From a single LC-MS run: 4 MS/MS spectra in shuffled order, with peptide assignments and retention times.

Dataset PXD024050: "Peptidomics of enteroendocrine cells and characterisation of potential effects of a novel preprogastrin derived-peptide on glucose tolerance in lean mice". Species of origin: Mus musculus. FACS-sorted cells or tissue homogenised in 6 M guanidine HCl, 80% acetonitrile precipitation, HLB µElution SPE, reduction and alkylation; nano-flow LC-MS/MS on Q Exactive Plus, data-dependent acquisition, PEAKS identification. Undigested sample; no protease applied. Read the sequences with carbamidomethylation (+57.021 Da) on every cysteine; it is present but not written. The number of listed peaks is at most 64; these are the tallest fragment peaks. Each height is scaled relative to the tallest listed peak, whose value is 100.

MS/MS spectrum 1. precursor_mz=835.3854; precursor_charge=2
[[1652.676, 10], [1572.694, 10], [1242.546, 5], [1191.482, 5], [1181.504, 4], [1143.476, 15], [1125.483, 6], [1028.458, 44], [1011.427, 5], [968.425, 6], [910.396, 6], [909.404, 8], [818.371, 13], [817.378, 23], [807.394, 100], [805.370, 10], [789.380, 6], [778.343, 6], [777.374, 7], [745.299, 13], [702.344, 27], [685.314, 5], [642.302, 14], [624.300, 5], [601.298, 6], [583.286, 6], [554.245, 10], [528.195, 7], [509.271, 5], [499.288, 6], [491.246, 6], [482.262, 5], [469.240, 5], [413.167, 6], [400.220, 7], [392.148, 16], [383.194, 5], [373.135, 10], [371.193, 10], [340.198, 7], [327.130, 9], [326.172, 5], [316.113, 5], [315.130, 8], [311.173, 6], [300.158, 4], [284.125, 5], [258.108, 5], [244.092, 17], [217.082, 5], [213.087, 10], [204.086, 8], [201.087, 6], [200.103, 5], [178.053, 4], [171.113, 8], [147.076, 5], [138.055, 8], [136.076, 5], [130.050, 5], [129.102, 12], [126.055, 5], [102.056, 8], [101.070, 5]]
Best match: LGEGAVDPNDPNKENT
Confidence in the match: 99%
Explained peaks: {"102.056": "y_1-H2O", "171.113": "b_2", "217.082": "y_2-NH3", "244.092": "internal-GEG", "258.108": "internal-EGA", "300.158": "b_3", "315.130": "internal-GEGA", "327.130": "internal-DPN", "340.198": "internal-PNK", "383.194": "internal-AVDP", "469.240": "internal-PNKE", "491.246": "y_4", "509.271": "b_6-H2O", "583.286": "internal-PNKEN", "624.300": "b_7-H2O", "642.302": "b_7", "685.314": "y_6-NH3", "702.344": "y_6", "817.378": "y_7", "968.425": "b_10", "1011.427": "y_9-NH3", "1028.458": "y_9", "1125.483": "y_10-H2O", "1143.476": "y_10", "1242.546": "y_11"}
Eluted at 37.8 min

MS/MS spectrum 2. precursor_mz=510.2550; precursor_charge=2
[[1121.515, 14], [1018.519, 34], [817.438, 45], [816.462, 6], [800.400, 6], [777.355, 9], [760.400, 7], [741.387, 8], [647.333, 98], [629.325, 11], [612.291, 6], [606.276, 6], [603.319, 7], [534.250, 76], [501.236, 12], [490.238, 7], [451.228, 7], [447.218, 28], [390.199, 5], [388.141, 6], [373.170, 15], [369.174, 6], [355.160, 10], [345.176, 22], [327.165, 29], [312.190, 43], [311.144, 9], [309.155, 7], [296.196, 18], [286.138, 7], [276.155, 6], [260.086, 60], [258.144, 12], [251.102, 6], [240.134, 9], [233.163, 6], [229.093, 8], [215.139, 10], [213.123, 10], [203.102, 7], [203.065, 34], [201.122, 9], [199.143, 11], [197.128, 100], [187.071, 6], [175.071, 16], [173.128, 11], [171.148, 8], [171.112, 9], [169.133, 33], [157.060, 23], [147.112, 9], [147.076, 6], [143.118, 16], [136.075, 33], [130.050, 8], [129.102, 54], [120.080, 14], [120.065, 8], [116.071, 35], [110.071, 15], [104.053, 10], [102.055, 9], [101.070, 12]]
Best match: SDGLLSGNEK
Confidence in the match: 99%
Explained peaks: {"102.055": "Imm-E", "129.102": "y_1-H2O", "147.112": "y_1", "175.071": "a_2", "203.065": "b_2", "258.144": "y_2-H2O", "260.086": "b_3", "276.155": "y_2", "286.138": "internal-DGL", "345.176": "a_4", "355.160": "b_4-H2O", "373.170": "b_4", "390.199": "y_3", "447.218": "y_4", "534.250": "y_5", "612.291": "b_7-H2O", "629.325": "y_6-H2O", "647.333": "y_6", "817.438": "y_8"}
Eluted at 40.3 min

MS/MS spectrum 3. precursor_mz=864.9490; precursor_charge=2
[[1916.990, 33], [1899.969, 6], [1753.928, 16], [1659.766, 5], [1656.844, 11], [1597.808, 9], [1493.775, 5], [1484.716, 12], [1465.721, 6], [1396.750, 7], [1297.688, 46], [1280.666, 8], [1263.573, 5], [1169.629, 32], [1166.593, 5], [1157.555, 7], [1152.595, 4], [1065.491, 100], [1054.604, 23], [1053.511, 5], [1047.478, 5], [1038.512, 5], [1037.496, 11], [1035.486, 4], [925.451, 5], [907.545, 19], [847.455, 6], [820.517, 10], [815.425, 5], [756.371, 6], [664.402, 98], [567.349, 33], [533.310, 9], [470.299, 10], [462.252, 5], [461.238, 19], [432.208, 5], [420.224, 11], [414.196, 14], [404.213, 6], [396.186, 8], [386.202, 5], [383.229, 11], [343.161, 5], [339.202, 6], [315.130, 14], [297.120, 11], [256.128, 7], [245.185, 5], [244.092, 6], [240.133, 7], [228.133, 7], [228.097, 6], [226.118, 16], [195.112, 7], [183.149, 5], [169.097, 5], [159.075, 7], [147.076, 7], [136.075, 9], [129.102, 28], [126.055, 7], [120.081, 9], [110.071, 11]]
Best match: ASSSVQDFSRPPPQLL
Confidence in the match: 99%
Explained peaks: {"120.081": "Imm-F", "159.075": "b_2", "195.112": "internal-PP", "226.118": "internal-PQ", "228.097": "b_3-H2O", "228.133": "internal-VQ", "244.092": "internal-QD", "245.185": "y_2", "315.130": "b_4-H2O", "339.202": "internal-PQL", "343.161": "internal-VQD", "404.213": "a_5", "414.196": "b_5-H2O", "420.224": "internal-PPPQ", "432.208": "b_5", "470.299": "y_4", "533.310": "internal-PPPQL", "567.349": "y_5", "664.402": "y_6", "820.517": "y_7", "907.545": "y_8", "1037.496": "a_10", "1047.478": "b_10-H2O", "1054.604": "y_9", "1065.491": "b_10", "1152.595": "y_10-NH3", "1169.629": "y_10", "1280.666": "y_11-NH3", "1297.688": "y_11", "1396.750": "y_12", "1484.716": "b_14", "1597.808": "b_15"}
Eluted at 63.1 min

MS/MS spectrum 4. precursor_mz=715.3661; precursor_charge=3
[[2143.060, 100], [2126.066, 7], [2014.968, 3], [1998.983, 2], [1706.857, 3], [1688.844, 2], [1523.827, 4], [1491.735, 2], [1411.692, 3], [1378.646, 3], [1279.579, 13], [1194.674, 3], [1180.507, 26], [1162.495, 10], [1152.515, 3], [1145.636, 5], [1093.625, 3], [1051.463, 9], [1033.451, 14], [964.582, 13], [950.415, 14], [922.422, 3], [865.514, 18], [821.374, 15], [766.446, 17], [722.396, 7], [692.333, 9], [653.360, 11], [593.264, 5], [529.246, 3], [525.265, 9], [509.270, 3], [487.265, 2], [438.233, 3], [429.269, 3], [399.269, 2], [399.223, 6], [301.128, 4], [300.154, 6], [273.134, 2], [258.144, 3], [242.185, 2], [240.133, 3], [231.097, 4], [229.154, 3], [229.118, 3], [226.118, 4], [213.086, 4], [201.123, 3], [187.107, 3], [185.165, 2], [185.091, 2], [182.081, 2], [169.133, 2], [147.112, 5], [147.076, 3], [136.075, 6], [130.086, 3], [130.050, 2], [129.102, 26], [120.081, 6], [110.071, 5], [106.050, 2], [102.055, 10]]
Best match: SGRYEVEETEVVIKSYQK
Confidence in the match: 99%
Explained peaks: {"102.055": "Imm-E", "129.102": "y_1-H2O", "130.086": "y_1-NH3", "136.075": "Imm-Y", "147.112": "y_1", "201.123": "internal-EV-CO", "213.086": "internal-ET-H2O", "229.118": "internal-EV", "231.097": "internal-ET", "242.185": "internal-IK", "258.144": "y_2-NH3", "438.233": "y_3", "525.265": "y_4", "593.264": "b_5", "653.360": "y_5", "692.333": "b_6", "766.446": "y_6", "821.374": "b_7", "865.514": "y_7", "922.422": "a_8", "950.415": "b_8", "964.582": "y_8", "1033.451": "b_9-H2O", "1051.463": "b_9", "1093.625": "y_9", "1152.515": "a_10", "1162.495": "b_10-H2O", "1180.507": "b_10", "1194.674": "y_10", "1279.579": "b_11", "1378.646": "b_12", "1491.735": "b_13", "1688.844": "b_15-H2O", "1706.857": "b_15"}
Eluted at 61.3 min